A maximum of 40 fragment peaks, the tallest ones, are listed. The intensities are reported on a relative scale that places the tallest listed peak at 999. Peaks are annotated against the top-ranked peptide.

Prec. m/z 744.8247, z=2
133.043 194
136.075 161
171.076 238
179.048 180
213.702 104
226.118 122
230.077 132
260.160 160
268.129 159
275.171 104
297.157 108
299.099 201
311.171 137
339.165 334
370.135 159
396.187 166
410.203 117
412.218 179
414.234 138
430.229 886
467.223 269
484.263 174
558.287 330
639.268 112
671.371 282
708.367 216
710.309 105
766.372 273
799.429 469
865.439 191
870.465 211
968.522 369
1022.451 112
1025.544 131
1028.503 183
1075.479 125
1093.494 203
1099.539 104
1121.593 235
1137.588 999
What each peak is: y2 +QK = 275.171, y6 = 766.372, y7 +V = 865.439, y8 +Y = 1028.503, y9 +A = 1099.539, b2 +DN = 230.077, C(cam) immonium = 133.043, Y immonium = 136.075
Best hit: DNC(cam)AYVYNVDQK (prob. 0.90)
Elemental formula: C63H93N17O23S | Bonds covered: 6 of 11 | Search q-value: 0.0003 | Observed mass: 1487.635 Da

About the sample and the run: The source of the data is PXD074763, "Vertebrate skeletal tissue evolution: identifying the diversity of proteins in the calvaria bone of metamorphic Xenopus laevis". This one is from Xenopus laevis. Experimental condition: material: calvaria bone (frontoparietal); time: stage NF60 (metamorphic tadpole). Proteolysis was carried out with trypsin. Instrument: Q Exactive HF-X. The software merged each recognised isotope cluster into one peak at charge 1.